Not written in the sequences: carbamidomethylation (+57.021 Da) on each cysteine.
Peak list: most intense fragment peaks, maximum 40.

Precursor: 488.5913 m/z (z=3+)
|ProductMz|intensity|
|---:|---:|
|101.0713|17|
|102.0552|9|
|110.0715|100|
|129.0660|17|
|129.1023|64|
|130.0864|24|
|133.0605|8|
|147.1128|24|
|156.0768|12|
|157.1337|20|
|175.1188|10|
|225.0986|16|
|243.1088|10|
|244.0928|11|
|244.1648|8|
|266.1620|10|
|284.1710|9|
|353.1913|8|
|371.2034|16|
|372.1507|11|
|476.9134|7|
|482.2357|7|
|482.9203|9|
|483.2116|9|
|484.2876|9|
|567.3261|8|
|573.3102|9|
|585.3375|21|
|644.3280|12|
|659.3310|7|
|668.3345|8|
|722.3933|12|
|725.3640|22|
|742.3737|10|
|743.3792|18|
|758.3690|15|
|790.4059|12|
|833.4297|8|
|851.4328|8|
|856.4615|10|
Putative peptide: KDQQIEHTISHK
Probability correct: 99%
Modified residues: none; Bonds covered: 8 of 11; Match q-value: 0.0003; Protein: DNA-directed RNA polymerase subunit omega (rpoZ, A0A0D7XVA9); Protein positions: 34-45; Neutral mass: 1462.752 Da; Residues the ladder does not order: D2-I5
Peak identities:
* 101.0713 = immonium Q
* 102.0552 = immonium E
* 110.0715 = immonium H
* 129.1023 = y_1-H2O
* 130.0864 = y_1-NH3
* 147.1128 = y_1
* 225.0986 = int SH
* 244.0928 = int DQ
* 266.1620 = y_2-H2O
* 284.1710 = y_2
* 353.1913 = y_3-H2O
* 371.2034 = y_3
* 372.1507 = int DQQ
* 482.2357 = b_4-H2O
* 482.9203 = p-NH3^3
* 484.2876 = y_4
* 567.3261 = y_5-H2O
* 585.3375 = y_5
* 659.3310 = b_11^2
* 668.3345 = y_11^2
* 722.3933 = y_6
* 742.3737 = b_6
* 833.4297 = y_7-H2O
* 851.4328 = y_7

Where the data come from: The sample was sourced from Bacillus amyloliquefaciens. Shotgun proteomic profiling of the secreted proteins of the biocontrol strain Bacillus amyloliquefaciens Ba168 to identify antimicrobial proteins active against apple blue mold (Penicillium expansum). A single culture supernatant protein sample was analysed; no comparative groups. Sample conditions: strain: Ba168 (CGMCC 6462); material: culture supernatant proteins; medium: inorganic nitrogen medium (glucose, ammonium sulfate); time: 72 h; extract: ammonium sulfate precipitate, tryptic digest. Proteins were digested with trypsin. Which instrument? Q Exactive.